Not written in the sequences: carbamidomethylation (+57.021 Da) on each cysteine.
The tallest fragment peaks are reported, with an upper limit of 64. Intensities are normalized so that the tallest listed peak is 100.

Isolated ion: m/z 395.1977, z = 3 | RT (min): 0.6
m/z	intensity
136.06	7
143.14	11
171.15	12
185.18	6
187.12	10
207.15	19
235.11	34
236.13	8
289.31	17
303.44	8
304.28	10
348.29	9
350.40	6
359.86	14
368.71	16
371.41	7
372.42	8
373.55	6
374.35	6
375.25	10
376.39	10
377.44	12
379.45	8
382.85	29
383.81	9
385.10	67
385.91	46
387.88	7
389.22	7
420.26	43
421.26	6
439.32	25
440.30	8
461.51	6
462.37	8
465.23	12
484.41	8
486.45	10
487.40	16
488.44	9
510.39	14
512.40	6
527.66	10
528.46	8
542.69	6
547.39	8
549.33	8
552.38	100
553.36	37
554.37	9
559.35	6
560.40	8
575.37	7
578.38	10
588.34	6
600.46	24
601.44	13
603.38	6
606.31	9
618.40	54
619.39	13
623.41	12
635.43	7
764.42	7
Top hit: VIHDIGEMNR
Estimated confidence: high
Error: -8.7 ppm
Backbone bonds with an ion: 7 of 9
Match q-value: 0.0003
Residues whose order the peaks leave open: V1-I2, N9-R10
Peak identities: 289.31 y2+, 420.26 y3+, 549.33 y4+, 606.31 y5+, 486.45 y8++, 350.40 b3+, 465.23 b4+, 578.38 b5+, 635.43 b6+, 764.42 b7+, 382.85 b7++, 588.34 y5-H2O+, 560.40 b5-H2O+, 439.32 b8-H2O++, 185.18 a2+, 421.26 y3+ isotope

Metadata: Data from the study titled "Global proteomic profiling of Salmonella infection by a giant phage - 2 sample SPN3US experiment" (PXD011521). For digestion, trypsin was used. The instrument used was LTQ Orbitrap Velos. Fragment m/z values are accurate only to about 0.5.